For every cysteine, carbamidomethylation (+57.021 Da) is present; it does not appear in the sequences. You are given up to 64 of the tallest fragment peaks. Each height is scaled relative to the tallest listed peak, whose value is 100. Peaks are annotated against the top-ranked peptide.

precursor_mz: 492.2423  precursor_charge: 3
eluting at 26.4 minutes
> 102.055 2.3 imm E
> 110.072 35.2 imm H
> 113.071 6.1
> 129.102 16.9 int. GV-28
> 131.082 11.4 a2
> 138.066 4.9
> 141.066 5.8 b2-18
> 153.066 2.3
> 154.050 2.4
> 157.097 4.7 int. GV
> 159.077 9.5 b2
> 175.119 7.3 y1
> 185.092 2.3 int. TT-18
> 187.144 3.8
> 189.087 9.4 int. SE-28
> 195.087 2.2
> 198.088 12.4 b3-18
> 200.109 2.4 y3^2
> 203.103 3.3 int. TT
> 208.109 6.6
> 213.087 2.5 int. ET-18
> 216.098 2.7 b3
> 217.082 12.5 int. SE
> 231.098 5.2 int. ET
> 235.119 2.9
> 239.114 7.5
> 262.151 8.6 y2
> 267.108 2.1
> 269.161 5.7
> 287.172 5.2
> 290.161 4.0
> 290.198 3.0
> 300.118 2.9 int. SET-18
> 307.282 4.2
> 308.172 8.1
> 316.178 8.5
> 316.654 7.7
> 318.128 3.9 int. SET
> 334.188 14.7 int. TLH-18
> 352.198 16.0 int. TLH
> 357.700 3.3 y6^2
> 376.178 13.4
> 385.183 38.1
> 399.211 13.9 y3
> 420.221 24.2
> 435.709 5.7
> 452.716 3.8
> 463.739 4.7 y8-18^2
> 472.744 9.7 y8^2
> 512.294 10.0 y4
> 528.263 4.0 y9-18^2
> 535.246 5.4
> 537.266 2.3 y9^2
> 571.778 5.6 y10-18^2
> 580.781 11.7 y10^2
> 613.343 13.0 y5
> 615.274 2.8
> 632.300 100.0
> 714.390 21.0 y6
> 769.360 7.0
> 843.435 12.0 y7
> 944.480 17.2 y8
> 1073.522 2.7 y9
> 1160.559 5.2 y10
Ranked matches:
  GTGVSETETTLHSR: 0.99
Modifications: none
Theoretical neutral mass: 1473.7059 Da
Intensity explained: 53%
Cleavages seen: 12 of 13
Precursor neutral mass: 1473.705 Da

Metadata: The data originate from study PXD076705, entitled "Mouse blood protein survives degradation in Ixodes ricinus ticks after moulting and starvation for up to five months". Sampled organism(s): Ixodes ricinus. Digestion enzyme: trypsin. Fragment spectra were generated by HCD and measured on Q Exactive HF.